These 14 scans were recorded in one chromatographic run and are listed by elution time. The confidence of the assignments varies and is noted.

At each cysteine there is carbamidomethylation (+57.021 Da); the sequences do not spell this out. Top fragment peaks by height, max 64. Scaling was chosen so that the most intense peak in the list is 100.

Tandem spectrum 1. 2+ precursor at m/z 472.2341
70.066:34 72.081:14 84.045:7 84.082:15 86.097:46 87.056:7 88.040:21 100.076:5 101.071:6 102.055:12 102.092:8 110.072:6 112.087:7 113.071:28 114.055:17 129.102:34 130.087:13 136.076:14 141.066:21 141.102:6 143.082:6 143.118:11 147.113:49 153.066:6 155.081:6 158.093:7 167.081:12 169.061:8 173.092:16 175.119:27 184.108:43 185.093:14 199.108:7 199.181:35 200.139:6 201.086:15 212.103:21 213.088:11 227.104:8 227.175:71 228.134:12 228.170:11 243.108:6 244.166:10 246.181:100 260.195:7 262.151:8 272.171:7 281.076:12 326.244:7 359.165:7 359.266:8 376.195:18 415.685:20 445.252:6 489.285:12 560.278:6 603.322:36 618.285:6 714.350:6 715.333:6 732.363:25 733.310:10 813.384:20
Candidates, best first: not identified
Observed mass: 942.454 Da

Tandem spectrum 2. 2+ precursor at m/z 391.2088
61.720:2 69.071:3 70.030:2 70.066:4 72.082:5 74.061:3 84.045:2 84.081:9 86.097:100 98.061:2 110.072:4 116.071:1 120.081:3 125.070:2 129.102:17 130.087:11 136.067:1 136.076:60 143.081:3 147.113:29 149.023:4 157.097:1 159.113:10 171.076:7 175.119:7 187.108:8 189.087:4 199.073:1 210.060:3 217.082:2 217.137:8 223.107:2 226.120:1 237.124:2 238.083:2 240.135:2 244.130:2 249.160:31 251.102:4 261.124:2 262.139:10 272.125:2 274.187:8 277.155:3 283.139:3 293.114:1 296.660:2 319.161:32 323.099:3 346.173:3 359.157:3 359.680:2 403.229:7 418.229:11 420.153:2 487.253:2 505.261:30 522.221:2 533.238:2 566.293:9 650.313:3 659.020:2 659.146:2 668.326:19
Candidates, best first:
1. IYSVGDK - near certain, 98%
Precursor mass error: +1.6 ppm
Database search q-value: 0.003
Observed mass: 780.403 Da
Annotated peaks: 86.10 -> immonium L/I | 136.08 -> immonium Y | 319.16 -> y3 | 249.16 -> a2 | 505.26 -> y5 | 147.11 -> y1 | 668.33 -> y6 | 129.10 -> y1-H2O | 130.09 -> y1-NH3 | 418.23 -> y4 | 262.14 -> y2 | 159.11 -> internal SV-CO | 84.08 -> immonium K-NH3 | 187.11 -> internal SV | 72.08 -> immonium V | 251.10 -> internal YS | 650.31 -> y6-H2O | 359.16 -> internal SVGD | 346.17 -> b3-H2O | 277.16 -> b2 | 244.13 -> y2-H2O | 223.11 -> internal YS-CO | 272.13 -> internal VGD | 487.25 -> y5-H2O | 157.10 -> internal VG

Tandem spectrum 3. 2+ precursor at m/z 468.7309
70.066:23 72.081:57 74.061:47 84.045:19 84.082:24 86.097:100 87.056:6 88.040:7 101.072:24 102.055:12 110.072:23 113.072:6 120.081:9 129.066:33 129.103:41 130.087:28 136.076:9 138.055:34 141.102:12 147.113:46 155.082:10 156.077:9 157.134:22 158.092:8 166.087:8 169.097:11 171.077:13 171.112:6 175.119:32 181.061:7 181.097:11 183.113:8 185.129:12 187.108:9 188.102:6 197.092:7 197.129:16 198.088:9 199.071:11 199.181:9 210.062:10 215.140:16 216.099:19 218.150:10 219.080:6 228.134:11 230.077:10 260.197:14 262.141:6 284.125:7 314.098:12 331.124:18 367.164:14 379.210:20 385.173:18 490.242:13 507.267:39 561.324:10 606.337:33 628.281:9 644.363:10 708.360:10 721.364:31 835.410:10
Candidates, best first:
1. TNDVQGFR - near certain, 98%
Precursor mass error: +1.2 ppm
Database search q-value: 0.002
Observed mass: 935.447 Da
Annotated peaks: 72.08 -> immonium V | 74.06 -> a1 | 507.27 -> y4 | 606.34 -> y5 | 175.12 -> y1 | 721.36 -> y6 | 101.07 -> immonium Q | 379.21 -> y3 | 84.05 -> immonium Q-NH3 | 216.10 -> b2 | 331.12 -> b3 | 490.24 -> y4-NH3 | 314.10 -> b3-NH3 | 199.07 -> b2-NH3 | 835.41 -> y7 | 198.09 -> b2-H2O | 120.08 -> immonium F | 158.09 -> y1-NH3 | 88.04 -> immonium D | 188.10 -> a2 | 87.06 -> immonium N

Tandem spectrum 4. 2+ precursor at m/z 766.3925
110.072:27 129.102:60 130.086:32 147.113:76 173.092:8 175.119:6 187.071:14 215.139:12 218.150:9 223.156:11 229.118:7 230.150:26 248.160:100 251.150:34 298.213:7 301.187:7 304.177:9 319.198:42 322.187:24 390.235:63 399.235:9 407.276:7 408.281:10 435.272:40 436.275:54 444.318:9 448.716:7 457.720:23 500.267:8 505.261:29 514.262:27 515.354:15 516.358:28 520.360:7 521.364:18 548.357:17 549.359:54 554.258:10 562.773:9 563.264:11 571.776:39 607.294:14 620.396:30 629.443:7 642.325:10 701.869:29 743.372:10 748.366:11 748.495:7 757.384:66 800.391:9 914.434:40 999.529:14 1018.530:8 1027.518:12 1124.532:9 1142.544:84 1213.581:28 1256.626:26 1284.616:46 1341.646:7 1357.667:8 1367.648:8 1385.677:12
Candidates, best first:
1. LERDDLEKAWEK - toss-up, 40%
Observed mass: 1530.770 Da
Annotated peaks: 147.11 -> y1 | 757.38 -> precursor-H2O^2+ | 129.10 -> y1-H2O | 130.09 -> y1-NH3 | 514.26 -> b4 | 1256.63 -> b10 | 999.53 -> b8 | 1385.68 -> b11 | 215.14 -> a2 | 399.24 -> b3 | 500.27 -> b8^2+ | 1018.53 -> y8 | 1367.65 -> b11-H2O

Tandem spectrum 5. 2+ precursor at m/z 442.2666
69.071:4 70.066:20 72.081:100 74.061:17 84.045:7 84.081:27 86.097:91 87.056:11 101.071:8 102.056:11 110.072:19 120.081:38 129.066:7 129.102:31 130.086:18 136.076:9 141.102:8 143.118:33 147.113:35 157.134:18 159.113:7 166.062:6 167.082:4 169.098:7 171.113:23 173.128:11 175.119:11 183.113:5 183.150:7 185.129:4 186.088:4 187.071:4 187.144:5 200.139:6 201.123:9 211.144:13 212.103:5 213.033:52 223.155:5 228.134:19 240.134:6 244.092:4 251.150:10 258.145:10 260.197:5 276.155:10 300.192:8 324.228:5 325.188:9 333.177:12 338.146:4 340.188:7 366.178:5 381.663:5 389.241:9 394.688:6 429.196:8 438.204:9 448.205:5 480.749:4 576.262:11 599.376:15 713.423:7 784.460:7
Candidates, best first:
1. VANPLIEK - very likely, 90%
Precursor mass error: +1.3 ppm
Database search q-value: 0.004
Observed mass: 882.519 Da
Annotated peaks: 72.08 -> immonium V | 86.10 -> immonium L/I | 147.11 -> y1 | 143.12 -> a2 | 129.10 -> y1-H2O | 84.08 -> immonium K-NH3 | 171.11 -> b2 | 70.07 -> immonium P | 130.09 -> y1-NH3 | 599.38 -> y5 | 211.14 -> internal PL | 87.06 -> immonium N | 102.06 -> immonium E | 258.15 -> y2-H2O | 276.16 -> y2 | 389.24 -> y3 | 325.19 -> internal NPL | 300.19 -> y5^2+ | 183.15 -> internal PL-CO | 84.05 -> immonium E-H2O | 784.46 -> y7 | 713.42 -> y6 | 212.10 -> internal NP | 324.23 -> internal PLI | 186.09 -> internal AN
Probable second peptide in the scan: LHDLHGDSITVGADGEK [z=4] - 251.15 -> b2 | 333.18 -> y3 | 366.18 -> b3 | 448.21 -> y4 | 576.26 -> y6

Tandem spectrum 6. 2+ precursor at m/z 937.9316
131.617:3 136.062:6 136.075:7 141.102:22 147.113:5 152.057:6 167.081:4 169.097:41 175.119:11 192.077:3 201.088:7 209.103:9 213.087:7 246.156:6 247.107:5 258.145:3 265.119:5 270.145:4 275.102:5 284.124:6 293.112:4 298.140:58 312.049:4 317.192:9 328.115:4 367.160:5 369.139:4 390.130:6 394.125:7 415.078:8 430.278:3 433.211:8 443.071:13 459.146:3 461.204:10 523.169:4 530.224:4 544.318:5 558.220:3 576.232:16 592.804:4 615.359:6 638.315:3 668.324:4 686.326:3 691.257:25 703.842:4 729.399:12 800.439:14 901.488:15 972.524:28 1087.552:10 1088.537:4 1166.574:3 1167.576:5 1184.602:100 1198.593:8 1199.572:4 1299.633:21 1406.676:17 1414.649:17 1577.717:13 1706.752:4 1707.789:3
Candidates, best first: unknown
Observed mass: 1873.849 Da

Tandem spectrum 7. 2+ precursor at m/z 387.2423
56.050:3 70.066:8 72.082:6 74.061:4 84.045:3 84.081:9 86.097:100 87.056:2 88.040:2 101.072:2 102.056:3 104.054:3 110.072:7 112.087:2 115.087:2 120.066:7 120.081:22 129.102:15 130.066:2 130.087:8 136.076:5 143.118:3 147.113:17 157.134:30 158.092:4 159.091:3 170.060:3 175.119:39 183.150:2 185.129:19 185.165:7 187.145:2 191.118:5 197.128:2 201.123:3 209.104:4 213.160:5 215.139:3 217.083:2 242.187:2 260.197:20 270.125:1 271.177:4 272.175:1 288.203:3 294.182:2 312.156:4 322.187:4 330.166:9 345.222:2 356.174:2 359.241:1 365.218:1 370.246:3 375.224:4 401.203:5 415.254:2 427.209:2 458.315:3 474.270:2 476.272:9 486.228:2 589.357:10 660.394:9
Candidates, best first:
1. LAITDLK - very likely, 95%
Precursor mass error: +0.8 ppm
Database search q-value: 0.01
Observed mass: 772.470 Da
Annotated peaks: 86.10 -> immonium L/I | 157.13 -> a2 | 260.20 -> y2 | 185.13 -> b2 | 147.11 -> y1 | 129.10 -> y1-H2O | 589.36 -> y5 | 660.39 -> y6 | 476.27 -> y4 | 84.08 -> immonium K-NH3 | 330.17 -> internal ITD | 130.09 -> y1-NH3 | 401.20 -> internal AITD | 74.06 -> immonium T | 322.19 -> y6-NH3^2+ | 375.22 -> y3 | 312.16 -> internal ITD-H2O | 215.14 -> internal IT | 197.13 -> internal IT-H2O | 242.19 -> y2-H2O | 187.15 -> internal IT-CO | 88.04 -> immonium D | 217.08 -> internal TD

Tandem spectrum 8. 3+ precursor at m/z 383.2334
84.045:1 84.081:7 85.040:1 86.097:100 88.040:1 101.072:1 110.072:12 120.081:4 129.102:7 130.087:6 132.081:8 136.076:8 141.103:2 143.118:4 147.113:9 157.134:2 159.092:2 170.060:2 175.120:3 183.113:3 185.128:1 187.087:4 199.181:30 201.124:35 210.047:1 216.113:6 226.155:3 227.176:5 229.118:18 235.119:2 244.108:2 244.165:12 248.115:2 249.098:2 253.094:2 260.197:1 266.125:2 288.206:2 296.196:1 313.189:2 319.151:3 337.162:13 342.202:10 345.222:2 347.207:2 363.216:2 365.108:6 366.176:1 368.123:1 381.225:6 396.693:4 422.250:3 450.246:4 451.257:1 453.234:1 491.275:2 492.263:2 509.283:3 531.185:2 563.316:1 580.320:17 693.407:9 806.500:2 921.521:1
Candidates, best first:
1. VEILRFDKK - toss-up, 40%
Observed mass: 1146.678 Da
Annotated peaks: 86.10 -> immonium L/I | 201.12 -> a2 | 199.18 -> internal IL-CO | 229.12 -> b2 | 342.20 -> b3 | 147.11 -> y1 | 693.41 -> y5 | 129.10 -> y1-H2O | 84.08 -> immonium K-NH3 | 130.09 -> y1-NH3 | 227.18 -> internal IL | 120.08 -> immonium F | 347.21 -> y5^2+ | 88.04 -> immonium D | 84.05 -> immonium E-H2O

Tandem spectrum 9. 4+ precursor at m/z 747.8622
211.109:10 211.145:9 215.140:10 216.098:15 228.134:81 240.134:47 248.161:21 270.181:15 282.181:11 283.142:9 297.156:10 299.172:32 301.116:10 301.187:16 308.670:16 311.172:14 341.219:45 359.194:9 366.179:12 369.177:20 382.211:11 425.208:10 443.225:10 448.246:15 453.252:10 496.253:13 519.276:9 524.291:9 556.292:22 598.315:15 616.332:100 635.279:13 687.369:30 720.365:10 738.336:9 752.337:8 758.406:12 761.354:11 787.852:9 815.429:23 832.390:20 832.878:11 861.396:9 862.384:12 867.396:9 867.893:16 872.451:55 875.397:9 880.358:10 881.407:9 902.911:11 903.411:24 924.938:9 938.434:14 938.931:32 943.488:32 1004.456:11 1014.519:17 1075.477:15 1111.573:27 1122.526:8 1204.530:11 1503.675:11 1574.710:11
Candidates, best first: no reliable match
Observed mass: 2987.420 Da

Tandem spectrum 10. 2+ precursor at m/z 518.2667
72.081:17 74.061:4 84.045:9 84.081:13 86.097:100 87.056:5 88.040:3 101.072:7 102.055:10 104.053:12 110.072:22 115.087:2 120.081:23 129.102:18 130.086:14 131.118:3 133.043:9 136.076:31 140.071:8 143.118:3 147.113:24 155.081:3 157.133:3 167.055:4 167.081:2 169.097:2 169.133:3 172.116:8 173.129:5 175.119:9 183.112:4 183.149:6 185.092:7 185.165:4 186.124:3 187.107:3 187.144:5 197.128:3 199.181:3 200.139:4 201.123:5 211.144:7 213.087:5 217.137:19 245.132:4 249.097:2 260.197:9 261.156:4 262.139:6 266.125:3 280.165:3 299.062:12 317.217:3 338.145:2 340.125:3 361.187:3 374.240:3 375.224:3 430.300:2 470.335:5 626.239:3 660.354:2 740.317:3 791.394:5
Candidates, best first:
1. MLMDDLGIK - near certain, 99%
Precursor mass error: +4.6 ppm
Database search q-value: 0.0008
Observed mass: 1034.519 Da
Annotated peaks: 86.10 -> immonium L/I | 147.11 -> y1 | 217.14 -> a2 | 129.10 -> y1-H2O | 130.09 -> y1-NH3 | 84.08 -> immonium K-NH3 | 104.05 -> immonium M | 260.20 -> y2 | 791.39 -> y7 | 245.13 -> b2 | 317.22 -> y3 | 88.04 -> immonium D | 660.35 -> y6 | 430.30 -> y4

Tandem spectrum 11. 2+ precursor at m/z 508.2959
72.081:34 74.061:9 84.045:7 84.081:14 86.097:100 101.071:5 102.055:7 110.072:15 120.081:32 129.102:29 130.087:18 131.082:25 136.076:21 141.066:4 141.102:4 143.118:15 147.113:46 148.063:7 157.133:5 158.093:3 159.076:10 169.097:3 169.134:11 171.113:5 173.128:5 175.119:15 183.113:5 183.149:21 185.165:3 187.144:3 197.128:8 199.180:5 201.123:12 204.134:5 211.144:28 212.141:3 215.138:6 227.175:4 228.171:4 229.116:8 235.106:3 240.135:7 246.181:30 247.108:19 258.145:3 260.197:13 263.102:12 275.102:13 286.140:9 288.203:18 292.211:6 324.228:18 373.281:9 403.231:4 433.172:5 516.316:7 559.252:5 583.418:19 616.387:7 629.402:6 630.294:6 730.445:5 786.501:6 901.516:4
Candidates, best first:
1. (-17.03)-QYGTPIILK - near certain, 99%
Precursor mass error: +2.2 ppm
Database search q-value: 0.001
Observed mass: 1014.577 Da
Annotated peaks: 86.10 -> immonium L/I | 147.11 -> y1 | 129.10 -> y1-H2O | 136.08 -> immonium Y | 583.42 -> y5 | 247.11 -> a2 | 130.09 -> y1-NH3 | 324.23 -> internal PII | 84.08 -> immonium K-NH3 | 260.20 -> y2 | 275.10 -> b2 | 74.06 -> immonium T | 373.28 -> y3 | 84.05 -> a1 | 292.21 -> y5^2+ | 101.07 -> immonium Q | 433.17 -> b4

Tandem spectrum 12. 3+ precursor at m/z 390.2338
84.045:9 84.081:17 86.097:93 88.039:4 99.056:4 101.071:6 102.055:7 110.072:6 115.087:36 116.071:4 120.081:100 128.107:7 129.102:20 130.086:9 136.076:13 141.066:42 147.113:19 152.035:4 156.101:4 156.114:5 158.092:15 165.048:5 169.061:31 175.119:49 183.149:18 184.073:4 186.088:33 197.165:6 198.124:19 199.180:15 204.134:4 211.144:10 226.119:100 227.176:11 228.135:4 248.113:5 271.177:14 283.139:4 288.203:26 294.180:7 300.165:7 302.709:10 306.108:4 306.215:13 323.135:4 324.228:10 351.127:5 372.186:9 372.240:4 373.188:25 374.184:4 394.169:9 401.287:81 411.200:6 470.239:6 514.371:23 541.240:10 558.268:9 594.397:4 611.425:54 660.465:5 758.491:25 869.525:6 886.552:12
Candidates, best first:
1. ANPQFPILIR - near certain, 99%
Precursor mass error: +2.7 ppm
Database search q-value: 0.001
Observed mass: 1167.680 Da
Annotated peaks: 226.12 -> internal PQ | 120.08 -> immonium F | 86.10 -> immonium L/I | 401.29 -> y3 | 611.43 -> y5 | 175.12 -> y1 | 186.09 -> b2 | 169.06 -> b2-NH3 | 288.20 -> y2 | 758.49 -> y6 | 373.19 -> internal PQF | 514.37 -> y4 | 198.12 -> internal PQ-CO | 183.15 -> internal PI-CO | 158.09 -> a2 | 199.18 -> internal IL-CO | 271.18 -> y2-NH3 | 306.22 -> y5^2+ | 886.55 -> y7 | 227.18 -> internal IL | 211.14 -> internal PI | 324.23 -> internal PIL | 541.24 -> b5-NH3 | 394.17 -> b4-NH3 | 84.05 -> immonium Q-NH3 | 558.27 -> b5 | 470.24 -> internal PQFP | 101.07 -> immonium Q | 411.20 -> b4 | 869.53 -> y7-NH3 | 283.14 -> b3 | 594.40 -> y5-NH3

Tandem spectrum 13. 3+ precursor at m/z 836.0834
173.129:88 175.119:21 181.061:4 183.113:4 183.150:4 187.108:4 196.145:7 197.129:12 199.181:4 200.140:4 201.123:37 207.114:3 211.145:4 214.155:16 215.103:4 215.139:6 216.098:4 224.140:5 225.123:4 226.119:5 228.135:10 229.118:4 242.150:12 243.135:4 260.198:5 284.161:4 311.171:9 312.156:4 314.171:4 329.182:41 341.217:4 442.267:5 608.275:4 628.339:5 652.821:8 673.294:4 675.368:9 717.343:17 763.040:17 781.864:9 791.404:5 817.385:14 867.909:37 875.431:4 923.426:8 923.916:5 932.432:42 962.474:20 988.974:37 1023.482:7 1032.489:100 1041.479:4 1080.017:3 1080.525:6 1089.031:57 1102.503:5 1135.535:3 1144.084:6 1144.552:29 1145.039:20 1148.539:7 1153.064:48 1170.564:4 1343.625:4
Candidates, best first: unidentified
Observed mass: 2505.228 Da

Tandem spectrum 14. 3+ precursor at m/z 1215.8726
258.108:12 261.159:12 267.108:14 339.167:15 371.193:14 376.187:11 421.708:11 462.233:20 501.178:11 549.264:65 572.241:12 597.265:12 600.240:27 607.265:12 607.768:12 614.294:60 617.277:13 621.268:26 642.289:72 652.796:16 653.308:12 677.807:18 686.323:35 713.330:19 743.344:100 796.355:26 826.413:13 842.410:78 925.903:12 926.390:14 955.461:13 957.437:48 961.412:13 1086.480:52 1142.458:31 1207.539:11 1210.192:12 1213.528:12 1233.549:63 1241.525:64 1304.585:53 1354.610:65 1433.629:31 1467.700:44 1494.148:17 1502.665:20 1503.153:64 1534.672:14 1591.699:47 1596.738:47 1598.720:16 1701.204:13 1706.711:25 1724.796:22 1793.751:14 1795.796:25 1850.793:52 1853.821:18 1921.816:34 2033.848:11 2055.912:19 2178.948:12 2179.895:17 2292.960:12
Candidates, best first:
1. FLDEHPGGCEVLLEQAGSDGTEAFEDVGHSTDAR - near certain, 99%
Precursor mass error: -0.0 ppm
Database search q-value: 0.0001
Observed mass: 3644.596 Da
Annotated peaks: 743.34 -> y7 | 842.41 -> y8 | 642.29 -> b5 | 1354.61 -> b12 | 549.26 -> y5 | 1241.53 -> b11 | 1233.55 -> y11 | 614.29 -> a5 | 1304.59 -> y12 | 1850.79 -> y18 | 1086.48 -> y10 | 957.44 -> y9 | 1596.74 -> b14 | 1591.70 -> y15 | 1467.70 -> b13 | 686.32 -> y6 | 1921.82 -> y19 | 1142.46 -> b10 | 1433.63 -> y13 | 600.24 -> internal PGGCEV | 621.27 -> b11^2+ | 796.36 -> b7 | 1706.71 -> y16 | 1724.80 -> b15 | 1502.67 -> y29^2+ | 462.23 -> y4 | 677.81 -> b12^2+ | 1494.15 -> y29-NH3^2+ | 652.80 -> y12^2+ | 371.19 -> internal LEQ | 1793.75 -> y17 | 1534.67 -> y14 | 267.11 -> internal EH | 961.41 -> y19^2+ | 617.28 -> y11^2+ | 1213.53 -> a11 | 925.90 -> y18^2+ | 1210.19 -> precursor-NH3^3+ | 258.11 -> internal EQ | 261.16 -> b2 | 501.18 -> internal PGGCE | 421.71 -> y8^2+ | 376.19 -> b3

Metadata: Organisms in this study: Caenorhabditis elegans and Homo sapiens. For digestion, trypsin was used. Instrument: Q Exactive HF; fragmentation: HCD.